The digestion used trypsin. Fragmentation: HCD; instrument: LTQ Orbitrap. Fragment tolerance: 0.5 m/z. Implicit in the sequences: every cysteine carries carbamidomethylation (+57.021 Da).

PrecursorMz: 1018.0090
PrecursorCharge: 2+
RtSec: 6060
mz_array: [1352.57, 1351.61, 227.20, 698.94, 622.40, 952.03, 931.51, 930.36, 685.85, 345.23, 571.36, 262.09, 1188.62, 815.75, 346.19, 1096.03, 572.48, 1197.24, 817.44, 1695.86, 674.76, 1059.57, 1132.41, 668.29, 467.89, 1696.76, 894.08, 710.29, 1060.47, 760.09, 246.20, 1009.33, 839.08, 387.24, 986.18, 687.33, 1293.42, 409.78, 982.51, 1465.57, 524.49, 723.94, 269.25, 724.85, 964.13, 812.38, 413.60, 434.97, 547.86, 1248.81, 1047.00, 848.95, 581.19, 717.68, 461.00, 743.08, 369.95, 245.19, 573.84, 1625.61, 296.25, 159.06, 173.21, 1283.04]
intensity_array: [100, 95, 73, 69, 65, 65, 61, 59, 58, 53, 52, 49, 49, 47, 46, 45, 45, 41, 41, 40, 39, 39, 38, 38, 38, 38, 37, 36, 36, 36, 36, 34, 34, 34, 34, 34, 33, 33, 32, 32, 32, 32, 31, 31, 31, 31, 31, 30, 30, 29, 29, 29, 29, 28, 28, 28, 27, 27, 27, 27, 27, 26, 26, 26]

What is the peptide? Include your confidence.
{"ILIACLYEENEDGQLVR": "near certain, 99%"}

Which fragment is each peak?
387.24 [y3+]; 687.33 [y6+]; 930.36 [y8+]; 1059.57 [y9+]; 1188.62 [y10+]; 1351.61 [y11+]; 1695.86 [y14+]; 227.20 [b2+]; 571.36 [b5+]; 1009.33 [p-H2O++]; 1352.57 [y11+ isotope]; 1696.76 [y14+ isotope]

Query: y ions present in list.
y3, y6, y8, y9, y10, y11 and y14.